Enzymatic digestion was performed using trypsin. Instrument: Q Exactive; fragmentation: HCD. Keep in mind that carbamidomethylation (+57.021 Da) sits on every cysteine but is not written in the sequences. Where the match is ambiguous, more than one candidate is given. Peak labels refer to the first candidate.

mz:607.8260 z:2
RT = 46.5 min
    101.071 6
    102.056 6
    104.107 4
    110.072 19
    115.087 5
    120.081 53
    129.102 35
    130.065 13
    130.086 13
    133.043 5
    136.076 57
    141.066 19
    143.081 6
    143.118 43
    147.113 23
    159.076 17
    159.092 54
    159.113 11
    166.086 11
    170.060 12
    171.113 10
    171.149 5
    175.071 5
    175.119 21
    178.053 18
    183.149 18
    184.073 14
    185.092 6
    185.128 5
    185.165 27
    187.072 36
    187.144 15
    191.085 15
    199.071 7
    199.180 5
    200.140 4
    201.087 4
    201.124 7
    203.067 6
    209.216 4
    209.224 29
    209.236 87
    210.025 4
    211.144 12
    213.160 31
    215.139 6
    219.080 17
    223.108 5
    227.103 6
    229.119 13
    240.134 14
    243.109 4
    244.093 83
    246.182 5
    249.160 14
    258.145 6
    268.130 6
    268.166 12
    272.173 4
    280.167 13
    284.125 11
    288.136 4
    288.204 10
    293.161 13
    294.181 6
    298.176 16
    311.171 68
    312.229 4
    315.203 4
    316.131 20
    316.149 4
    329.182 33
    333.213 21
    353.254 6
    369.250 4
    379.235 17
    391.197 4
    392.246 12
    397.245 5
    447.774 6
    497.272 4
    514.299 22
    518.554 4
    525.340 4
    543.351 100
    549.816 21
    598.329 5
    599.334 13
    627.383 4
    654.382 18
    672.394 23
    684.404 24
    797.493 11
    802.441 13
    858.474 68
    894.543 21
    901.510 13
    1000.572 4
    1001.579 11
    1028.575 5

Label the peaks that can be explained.
147.11 y1 +K | 246.18 y2 +V | 333.21 y3 +S | 543.35 y5 +PL | 672.39 y6 +E | 858.47 y7 +W | 1028.58 y9 +GI | 187.07 b2 +AD | 244.09 b3 +G | 129.10 y1-H2O | 130.09 y1-NH3 | 315.20 y3-H2O | 525.34 y5-H2O | 654.38 y6-H2O | 159.08 a2 | 280.17 int(PLS-H2O) | 298.18 int(PLS) | 397.25 int(PLSV) | 102.06 imm. E | 159.09 imm. W

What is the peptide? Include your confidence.
ADGIWEPLSVK, confident

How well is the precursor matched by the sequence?
The calculated m/z is 607.8244, so the error is +2.6 ppm.

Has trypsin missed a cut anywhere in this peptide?
Zero.

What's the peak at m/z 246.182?
m/z 246.182: y2, the last 2 residues (VK), charge 1+.

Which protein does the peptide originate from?
T-complex protein 1 subunit gamma (A0A1I8IQS3), residues 973 to 983; it is shared, with other genes numbering 2.